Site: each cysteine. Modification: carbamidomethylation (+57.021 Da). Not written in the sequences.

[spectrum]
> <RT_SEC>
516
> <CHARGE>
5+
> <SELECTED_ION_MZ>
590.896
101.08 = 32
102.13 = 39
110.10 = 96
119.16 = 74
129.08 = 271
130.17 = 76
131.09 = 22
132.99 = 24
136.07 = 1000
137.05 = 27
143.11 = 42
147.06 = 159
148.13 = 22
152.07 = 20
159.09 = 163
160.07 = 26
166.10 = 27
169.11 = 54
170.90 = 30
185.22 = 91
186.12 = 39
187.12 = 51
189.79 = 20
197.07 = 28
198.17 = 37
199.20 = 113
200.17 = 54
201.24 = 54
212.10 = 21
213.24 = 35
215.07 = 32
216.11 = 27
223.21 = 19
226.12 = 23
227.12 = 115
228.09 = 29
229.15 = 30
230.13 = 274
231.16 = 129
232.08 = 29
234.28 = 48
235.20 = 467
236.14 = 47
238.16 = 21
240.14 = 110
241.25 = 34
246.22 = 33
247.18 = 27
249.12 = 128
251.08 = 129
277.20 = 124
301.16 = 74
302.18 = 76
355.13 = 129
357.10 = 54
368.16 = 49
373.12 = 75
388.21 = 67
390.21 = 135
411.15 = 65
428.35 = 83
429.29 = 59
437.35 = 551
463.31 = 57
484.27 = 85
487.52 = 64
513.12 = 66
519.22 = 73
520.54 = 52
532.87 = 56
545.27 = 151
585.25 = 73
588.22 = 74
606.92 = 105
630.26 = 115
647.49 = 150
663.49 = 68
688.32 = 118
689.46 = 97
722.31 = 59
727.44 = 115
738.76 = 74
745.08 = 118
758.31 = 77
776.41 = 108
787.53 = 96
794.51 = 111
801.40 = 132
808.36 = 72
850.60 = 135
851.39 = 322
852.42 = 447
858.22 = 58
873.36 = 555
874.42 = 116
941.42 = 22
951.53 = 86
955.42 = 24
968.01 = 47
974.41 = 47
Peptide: YVLHCQGTEEEKILYLTPEQEKDK [firm, 99%]
Elemental formula: C130H204N32O44S
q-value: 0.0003
Neutral mass: 2949.444 Da
Order not shown by the fragments: Y1-Q6, G7-I13, Y15-L16, E19-Q20, K22-D23
Fragment matches: {"y1": 147.06, "y3": 390.21, "y4": 519.22, "y6": 776.41, "y7": 873.36, "y7++": 437.35, "y8": 974.41, "b6": 801.40, "b13++": 794.51, "b14++": 851.39, "y1-H2O": 129.08, "y5-NH3": 630.26, "y6-H2O": 758.31, "b8-H2O": 941.42, "a2": 235.20, "Imm-H": 110.10, "Imm-Y": 136.07, "y7 M+1": 874.42}

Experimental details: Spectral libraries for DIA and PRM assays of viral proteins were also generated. Cleaved with trypsin. Instrument: Orbitrap Fusion Lumos. Fragment m/z values are accurate only to about 0.5.